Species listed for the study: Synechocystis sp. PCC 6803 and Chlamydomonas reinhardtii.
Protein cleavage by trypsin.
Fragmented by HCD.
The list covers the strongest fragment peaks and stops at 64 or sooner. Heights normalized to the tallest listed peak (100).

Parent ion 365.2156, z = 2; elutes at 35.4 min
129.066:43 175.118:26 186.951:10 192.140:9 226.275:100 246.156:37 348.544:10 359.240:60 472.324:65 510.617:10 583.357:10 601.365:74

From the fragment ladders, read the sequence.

Precursor m/z = 365.2156, charge = 2+, neutral mass = 728.417 Da.

The y-ion series, read from the C-terminus, with a start of 19.018 (water plus a proton):
y1 175.118: +156.100 = R
y2 246.156: +71.038 = A
y3 359.240: +113.084 = L/I
y4 472.324: +113.084 = L/I
y5 601.365: +129.041 = E
Last y ion to whole peptide (MH+): 128.06 = a gap consistent with Q, or A + G

Together the steps give <128.06>ELLAR, with each open stretch written as its mass. Any L could be I.

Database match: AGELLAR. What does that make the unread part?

The gap of 128.06 is AG, calculated 128.059.
The peptide's calculated mass is 728.418 Da.

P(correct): 0.98
Explained peaks: b2 at 129.066, y1 at 175.118, y2 at 246.156, y3 at 359.240, y4 at 472.324, y5-H2O at 583.357, y5 at 601.365